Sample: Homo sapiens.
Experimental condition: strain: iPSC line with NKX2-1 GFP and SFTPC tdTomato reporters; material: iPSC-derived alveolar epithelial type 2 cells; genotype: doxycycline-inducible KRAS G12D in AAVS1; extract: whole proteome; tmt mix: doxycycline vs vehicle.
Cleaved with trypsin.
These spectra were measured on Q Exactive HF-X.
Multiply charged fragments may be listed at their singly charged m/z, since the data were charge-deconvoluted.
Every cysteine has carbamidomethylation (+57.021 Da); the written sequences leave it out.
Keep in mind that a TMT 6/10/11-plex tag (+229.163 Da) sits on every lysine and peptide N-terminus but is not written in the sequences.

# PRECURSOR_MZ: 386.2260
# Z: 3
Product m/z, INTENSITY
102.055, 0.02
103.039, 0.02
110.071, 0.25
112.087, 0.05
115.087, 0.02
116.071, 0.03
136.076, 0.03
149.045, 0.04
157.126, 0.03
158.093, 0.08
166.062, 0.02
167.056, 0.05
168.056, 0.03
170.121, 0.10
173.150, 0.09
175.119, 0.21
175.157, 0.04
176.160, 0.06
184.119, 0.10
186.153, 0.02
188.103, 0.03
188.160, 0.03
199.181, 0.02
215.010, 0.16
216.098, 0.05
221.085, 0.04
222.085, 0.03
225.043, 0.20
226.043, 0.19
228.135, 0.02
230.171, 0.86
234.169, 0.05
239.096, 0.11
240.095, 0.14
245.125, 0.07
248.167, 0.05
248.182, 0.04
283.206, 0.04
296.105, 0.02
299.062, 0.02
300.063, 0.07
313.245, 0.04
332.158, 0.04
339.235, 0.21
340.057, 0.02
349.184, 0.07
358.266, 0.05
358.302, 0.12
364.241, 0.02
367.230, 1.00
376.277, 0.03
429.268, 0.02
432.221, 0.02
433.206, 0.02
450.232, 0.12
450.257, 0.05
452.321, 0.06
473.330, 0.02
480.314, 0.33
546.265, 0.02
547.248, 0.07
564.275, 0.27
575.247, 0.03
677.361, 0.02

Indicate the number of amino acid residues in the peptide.
A total of 8 residues.

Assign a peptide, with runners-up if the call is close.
{"HIINTSSR": "confident, 99%"}

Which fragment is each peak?
H immonium at 110.071; R-NH3 immonium at 112.087; y1-NH3 at 158.093; y1 at 175.119; b1^2 at 184.119; internal-NT-CO at 188.103; internal-NT at 216.098; internal-IN at 228.135; whole tag at 230.171; y2-NH3 at 245.125; y3-NH3 at 332.158; a1 at 339.235; y3 at 349.184; b1 at 367.230; y4-H2O at 432.221; y4-NH3 at 433.206; y4 at 450.232; a2 at 452.321; b2 at 480.314; y5-H2O at 546.265; y5-NH3 at 547.248; y5 at 564.275; y6 at 677.361

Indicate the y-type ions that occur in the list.
y1, y3, y4, y5 and y6.

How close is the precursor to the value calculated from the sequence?
The deviation from the calculated m/z of 386.2260 is -0.1 ppm.